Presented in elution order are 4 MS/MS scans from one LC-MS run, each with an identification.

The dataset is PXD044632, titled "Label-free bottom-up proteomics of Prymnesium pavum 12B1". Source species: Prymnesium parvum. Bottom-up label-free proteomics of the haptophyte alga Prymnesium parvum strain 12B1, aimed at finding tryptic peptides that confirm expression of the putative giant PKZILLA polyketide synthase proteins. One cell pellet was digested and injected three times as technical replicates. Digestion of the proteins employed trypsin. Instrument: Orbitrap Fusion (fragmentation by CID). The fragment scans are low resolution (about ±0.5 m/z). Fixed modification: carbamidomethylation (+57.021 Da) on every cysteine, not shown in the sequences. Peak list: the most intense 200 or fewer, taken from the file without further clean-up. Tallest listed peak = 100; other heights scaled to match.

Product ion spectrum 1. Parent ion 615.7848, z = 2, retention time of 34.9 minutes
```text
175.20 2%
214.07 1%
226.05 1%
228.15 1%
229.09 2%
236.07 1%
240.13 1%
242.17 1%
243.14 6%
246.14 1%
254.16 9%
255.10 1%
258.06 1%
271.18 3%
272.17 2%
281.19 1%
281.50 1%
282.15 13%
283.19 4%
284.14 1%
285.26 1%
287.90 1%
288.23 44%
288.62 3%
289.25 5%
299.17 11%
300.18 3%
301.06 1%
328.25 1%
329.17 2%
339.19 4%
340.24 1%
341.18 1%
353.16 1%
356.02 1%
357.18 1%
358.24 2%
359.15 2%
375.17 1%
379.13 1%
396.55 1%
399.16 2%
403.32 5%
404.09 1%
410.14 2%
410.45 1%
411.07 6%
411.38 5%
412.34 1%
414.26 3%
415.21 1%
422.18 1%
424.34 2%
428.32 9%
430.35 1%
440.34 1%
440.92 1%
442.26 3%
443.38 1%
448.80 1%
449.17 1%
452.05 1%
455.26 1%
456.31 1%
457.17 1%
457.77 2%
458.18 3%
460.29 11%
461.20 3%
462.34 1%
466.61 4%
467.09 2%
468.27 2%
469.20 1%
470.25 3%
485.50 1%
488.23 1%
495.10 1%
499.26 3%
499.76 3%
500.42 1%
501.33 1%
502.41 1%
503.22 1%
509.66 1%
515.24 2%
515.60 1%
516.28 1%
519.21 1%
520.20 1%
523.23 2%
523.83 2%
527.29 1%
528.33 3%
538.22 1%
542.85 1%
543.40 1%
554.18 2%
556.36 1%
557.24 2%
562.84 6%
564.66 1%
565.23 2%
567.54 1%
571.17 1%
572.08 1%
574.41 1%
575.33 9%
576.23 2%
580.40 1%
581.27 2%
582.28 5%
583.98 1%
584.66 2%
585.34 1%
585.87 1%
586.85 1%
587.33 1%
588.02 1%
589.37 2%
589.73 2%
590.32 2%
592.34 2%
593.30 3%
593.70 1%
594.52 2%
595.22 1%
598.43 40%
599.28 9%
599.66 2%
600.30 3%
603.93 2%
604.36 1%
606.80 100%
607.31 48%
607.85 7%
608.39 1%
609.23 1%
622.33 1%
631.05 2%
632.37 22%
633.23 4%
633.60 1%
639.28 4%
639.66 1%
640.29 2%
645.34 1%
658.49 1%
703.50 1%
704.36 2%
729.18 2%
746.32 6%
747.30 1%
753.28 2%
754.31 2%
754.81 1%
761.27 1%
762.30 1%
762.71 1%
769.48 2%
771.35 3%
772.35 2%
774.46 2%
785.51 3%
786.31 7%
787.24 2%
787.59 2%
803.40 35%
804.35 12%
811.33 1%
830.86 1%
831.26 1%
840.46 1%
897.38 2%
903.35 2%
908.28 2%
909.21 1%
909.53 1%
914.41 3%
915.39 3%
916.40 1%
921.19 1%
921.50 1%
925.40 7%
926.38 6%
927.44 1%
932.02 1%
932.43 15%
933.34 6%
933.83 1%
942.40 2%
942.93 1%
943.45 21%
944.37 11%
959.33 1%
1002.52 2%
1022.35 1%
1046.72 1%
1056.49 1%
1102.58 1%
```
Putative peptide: QGIEGNGN[Deamidated]GDLR
Est. probability: 0.98
PTMs: deamidation on N8
Species: Prymnesium parvum
Residues whose order the peaks leave open: Q1-I3
Assignments: 175.20 y1+; 282.15 b3-NH3+; 288.23 y2+; 299.17 b3+; 403.32 y3+; 410.14 b4-H2O+; 428.32 b4+; 442.26 y4-H2O+; 460.29 y4+; 461.20 y4+ 13C; 557.24 y5-H2O+; 575.33 y5+; 576.23 y5+ 13C; 582.28 b6-NH3+; 606.80 precursor-H2O++; 632.37 y6+; 633.23 y6+ 13C; 639.28 b7-NH3+; 746.32 y7+; 747.30 y7+ 13C; 771.35 b8+; 803.40 y8+; 804.35 y8+ 13C; 914.41 y9-H2O+; 925.40 b10-H2O+; 932.43 y9+; 933.34 y9+ 13C; 943.45 b10+; 944.37 b10+ 13C

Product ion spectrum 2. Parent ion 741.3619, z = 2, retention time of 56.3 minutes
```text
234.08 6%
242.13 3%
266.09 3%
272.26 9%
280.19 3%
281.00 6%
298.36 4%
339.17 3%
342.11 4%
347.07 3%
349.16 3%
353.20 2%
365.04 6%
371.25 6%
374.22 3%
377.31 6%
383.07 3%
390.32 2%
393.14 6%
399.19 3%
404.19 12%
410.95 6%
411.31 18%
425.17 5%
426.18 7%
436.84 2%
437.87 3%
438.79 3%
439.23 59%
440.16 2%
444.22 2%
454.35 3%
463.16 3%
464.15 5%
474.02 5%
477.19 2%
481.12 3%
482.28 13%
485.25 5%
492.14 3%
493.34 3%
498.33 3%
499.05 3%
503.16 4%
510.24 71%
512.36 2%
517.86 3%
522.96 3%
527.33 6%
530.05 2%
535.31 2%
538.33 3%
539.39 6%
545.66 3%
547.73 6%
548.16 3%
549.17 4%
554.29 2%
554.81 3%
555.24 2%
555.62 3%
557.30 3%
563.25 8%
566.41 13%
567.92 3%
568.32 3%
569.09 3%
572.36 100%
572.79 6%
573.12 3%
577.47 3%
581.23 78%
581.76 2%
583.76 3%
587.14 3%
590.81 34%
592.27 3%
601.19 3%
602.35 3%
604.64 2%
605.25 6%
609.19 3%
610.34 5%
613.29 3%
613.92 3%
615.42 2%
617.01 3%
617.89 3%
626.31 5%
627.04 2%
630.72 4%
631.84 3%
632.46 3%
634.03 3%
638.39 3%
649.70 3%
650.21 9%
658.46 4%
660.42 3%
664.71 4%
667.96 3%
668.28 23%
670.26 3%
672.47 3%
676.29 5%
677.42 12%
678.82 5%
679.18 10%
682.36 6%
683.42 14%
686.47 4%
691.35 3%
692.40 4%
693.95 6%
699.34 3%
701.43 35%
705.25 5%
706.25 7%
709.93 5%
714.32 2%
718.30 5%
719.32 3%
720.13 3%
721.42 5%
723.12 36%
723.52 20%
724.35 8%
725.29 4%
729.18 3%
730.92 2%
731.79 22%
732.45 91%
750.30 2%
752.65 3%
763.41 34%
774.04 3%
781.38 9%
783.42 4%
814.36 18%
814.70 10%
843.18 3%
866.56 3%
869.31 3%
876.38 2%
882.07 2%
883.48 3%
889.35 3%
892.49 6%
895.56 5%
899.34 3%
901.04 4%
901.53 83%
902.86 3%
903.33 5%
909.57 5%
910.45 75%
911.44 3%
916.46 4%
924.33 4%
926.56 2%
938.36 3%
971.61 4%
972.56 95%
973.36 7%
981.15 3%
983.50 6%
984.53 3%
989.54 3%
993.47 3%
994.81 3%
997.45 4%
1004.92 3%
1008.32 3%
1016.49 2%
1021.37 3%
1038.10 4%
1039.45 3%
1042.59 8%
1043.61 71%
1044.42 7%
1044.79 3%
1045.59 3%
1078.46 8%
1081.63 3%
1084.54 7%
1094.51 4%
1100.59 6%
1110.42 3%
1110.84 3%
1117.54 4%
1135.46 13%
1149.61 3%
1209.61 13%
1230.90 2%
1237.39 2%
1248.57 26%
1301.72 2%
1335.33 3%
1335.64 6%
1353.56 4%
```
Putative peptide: [Formyl]-GTDHAASLEPAGLSK
Est. probability: 0.85
PTMs: formylation on the N-terminus
Residues whose order the peaks leave open: G1-D3, P10-A11
Assignments: 234.08 y2+; 404.19 y4+; 411.31 a4+; 439.23 b4+; 440.16 b4+ 13C; 482.28 a5+; 510.24 b5+; 563.25 b6-H2O+; 572.36 y6+; 581.23 b6+; 590.81 y12++; 650.21 b7-H2O+; 668.28 b7+; 683.42 y7-H2O+; 701.43 y7+; 732.45 precursor-H2O++; 763.41 b8-H2O+; 781.38 b8+; 814.36 y8+; 883.48 y9-H2O+; 901.53 y9+; 910.45 b9+; 911.44 b9+ 13C; 972.56 y10+; 973.36 y10+ 13C; 1043.61 y11+; 1044.42 y11+ 13C; 1078.46 b11+; 1117.54 b12-H2O+; 1135.46 b12+; 1248.57 b13+; 1335.64 b14+

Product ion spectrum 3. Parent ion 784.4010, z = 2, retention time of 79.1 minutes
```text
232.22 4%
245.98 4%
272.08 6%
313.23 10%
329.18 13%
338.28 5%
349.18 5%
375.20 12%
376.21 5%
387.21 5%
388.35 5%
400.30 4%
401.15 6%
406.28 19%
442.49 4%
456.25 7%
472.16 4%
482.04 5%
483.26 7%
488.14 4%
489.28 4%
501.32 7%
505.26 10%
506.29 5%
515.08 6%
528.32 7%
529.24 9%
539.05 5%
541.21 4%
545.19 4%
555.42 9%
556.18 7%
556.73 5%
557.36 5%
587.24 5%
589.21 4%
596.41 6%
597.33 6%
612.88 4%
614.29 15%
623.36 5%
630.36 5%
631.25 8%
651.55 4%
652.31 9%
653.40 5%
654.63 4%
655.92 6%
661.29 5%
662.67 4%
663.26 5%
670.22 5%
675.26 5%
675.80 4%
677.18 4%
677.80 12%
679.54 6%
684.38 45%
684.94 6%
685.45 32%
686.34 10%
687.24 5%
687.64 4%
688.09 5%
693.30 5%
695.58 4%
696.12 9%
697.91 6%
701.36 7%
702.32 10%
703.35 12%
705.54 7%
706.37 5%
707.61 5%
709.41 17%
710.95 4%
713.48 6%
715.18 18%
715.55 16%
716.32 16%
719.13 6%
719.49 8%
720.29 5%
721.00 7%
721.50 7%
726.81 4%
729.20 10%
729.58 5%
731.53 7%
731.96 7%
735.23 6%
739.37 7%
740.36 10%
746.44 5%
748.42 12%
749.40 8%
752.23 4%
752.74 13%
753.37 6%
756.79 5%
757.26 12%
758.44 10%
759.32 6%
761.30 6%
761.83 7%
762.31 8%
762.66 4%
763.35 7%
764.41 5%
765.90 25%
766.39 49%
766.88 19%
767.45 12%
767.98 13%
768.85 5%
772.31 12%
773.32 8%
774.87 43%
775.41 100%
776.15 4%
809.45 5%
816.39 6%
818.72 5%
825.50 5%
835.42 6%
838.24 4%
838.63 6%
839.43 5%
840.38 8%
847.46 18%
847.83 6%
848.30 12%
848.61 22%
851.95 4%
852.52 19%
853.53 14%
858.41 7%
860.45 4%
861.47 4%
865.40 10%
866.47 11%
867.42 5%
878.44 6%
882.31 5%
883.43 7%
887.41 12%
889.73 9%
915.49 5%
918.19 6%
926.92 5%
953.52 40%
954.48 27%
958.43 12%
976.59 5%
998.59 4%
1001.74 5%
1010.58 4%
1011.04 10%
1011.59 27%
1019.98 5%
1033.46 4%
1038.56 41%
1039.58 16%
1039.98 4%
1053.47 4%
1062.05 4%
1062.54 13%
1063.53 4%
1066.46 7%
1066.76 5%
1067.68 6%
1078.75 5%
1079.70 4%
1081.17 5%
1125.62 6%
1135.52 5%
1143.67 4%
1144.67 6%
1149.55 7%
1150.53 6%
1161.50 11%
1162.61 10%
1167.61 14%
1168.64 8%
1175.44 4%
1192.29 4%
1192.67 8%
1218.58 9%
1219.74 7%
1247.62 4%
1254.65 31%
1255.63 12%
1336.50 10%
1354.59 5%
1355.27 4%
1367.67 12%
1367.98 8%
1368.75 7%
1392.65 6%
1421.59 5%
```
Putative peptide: AQLSTLDEGFVGTTK as its M+1 isotope
Est. probability: 0.99
PTMs: none
Species: Prymnesium parvum
Residues whose order the peaks leave open: D7-E8, T13-K15
Assignments: 313.23 b3+; 349.18 y3+; 400.30 b4+; 406.28 y4+; 483.26 b5-H2O+; 501.32 b5+; 505.26 y5+; 596.41 b6-H2O+; 597.33 b6-NH3+; 614.29 b6+; 652.31 y6+; 653.40 y6+ 13C; 684.38 y13++; 709.41 y7+; 748.42 y14++; 774.87 precursor-H2O++; 840.38 b8-H2O+; 858.41 b8+; 915.49 b9+; 953.52 y9+; 954.48 y9+ 13C; 1062.54 b10+; 1063.53 b10+ 13C; 1161.50 b11+; 1162.61 b11+ 13C; 1167.61 y11+; 1168.64 y11+ 13C; 1218.58 b12+; 1219.74 b12+ 13C; 1254.65 y12+; 1255.63 y12+ 13C; 1367.67 y13+

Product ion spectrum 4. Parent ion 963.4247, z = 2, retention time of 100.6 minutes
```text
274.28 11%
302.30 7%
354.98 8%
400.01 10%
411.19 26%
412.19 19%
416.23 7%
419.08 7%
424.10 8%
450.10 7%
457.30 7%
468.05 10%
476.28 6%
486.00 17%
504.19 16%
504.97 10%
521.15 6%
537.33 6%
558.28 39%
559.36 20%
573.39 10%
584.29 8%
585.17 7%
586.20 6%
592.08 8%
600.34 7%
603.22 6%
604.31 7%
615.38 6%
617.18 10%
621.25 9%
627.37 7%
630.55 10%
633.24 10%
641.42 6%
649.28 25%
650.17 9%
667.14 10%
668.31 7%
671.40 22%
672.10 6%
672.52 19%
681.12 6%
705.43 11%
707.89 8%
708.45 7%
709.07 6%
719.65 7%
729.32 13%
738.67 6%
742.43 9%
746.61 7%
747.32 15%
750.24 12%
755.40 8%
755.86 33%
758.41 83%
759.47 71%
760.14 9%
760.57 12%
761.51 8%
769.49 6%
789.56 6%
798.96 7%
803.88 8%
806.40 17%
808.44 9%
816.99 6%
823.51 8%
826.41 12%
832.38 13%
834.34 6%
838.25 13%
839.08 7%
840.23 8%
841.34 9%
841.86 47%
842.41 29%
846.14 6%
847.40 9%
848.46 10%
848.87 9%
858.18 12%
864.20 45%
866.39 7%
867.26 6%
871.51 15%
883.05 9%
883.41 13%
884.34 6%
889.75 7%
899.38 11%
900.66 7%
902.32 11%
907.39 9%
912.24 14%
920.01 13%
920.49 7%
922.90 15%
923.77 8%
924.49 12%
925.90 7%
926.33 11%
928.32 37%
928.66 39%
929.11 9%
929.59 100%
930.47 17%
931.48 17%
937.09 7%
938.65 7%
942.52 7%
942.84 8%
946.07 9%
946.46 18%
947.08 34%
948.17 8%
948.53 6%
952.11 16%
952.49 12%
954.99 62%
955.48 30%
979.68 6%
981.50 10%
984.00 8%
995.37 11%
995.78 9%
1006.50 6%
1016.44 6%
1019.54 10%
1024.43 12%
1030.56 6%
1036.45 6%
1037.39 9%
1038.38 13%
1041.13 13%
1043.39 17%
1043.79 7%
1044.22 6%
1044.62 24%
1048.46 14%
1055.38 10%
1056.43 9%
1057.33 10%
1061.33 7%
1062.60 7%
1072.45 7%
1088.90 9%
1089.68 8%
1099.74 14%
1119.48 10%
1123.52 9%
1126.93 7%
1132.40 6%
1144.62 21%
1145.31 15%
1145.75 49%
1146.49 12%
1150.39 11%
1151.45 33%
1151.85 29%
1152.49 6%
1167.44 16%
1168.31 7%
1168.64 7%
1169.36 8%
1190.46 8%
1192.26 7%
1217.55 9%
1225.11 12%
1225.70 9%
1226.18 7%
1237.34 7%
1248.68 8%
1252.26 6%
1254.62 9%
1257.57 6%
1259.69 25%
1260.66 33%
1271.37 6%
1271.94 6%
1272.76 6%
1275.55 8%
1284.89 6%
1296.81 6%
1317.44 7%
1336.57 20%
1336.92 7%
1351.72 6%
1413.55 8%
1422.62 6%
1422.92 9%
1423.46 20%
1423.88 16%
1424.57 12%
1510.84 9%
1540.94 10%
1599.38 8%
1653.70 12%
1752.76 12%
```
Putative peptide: [Formyl]-TDGDSYDTDGISLFHVR
Est. probability: 0.85
PTMs: formylation on the N-terminus
Species: Prymnesium parvum
Residues whose order the peaks leave open: T1-D2, G3-D4, V16-R17
Assignments: 274.28 y2+; 411.19 y3+; 504.19 b5+; 558.28 y4+; 630.55 y11++; 649.28 b6-H2O+; 650.17 b6-H2O+ 13C; 667.14 b6+; 671.40 y5+; 755.86 y13++; 758.41 y6+; 841.86 y15++; 871.51 y7+; 883.41 b8+; 884.34 b8+ 13C; 928.66 y8+; 1037.39 b10-H2O+; 1055.38 b10+; 1144.62 y10+; 1150.39 b11-H2O+; 1237.34 b12-H2O+; 1259.69 y11+; 1422.62 y12+